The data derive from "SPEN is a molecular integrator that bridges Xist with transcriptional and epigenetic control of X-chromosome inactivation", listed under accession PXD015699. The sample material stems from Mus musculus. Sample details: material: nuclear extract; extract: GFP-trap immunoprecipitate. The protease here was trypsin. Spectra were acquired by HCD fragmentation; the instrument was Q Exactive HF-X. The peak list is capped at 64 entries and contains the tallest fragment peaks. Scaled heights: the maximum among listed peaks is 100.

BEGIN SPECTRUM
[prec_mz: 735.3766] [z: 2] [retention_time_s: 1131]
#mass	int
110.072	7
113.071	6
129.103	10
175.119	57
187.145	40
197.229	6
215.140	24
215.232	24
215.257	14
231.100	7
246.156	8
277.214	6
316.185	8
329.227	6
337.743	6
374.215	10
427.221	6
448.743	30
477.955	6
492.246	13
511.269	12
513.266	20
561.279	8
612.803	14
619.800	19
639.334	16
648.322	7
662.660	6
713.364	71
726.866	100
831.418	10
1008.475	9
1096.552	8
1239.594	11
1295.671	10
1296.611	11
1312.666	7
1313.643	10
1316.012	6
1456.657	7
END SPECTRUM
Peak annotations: y1+ +R = 175.119; y2+ +A = 246.156; y3+ +Q = 374.215; y4+ +H = 511.269; y5+ +Q = 639.334; y7++ +TR = 448.743; y8++ +E = 513.266; b2+ +TL = 215.140; b3+ +T = 316.185; b7+ = 831.418; b9+ +QH = 1096.552; b10++ +Q = 612.803; b11++ +A = 648.322; y10-NH3++ = 619.800; b4-H2O+ = 427.221; a2+ = 187.145; p-NH3++ = 726.866; internal-TE = 231.100; imm H = 110.072
Sequence: TLTEETRQHQAR
Match confidence: 0.99
Error: +0.3 ppm
Species: Mus musculus
Measured neutral mass: 1468.739 Da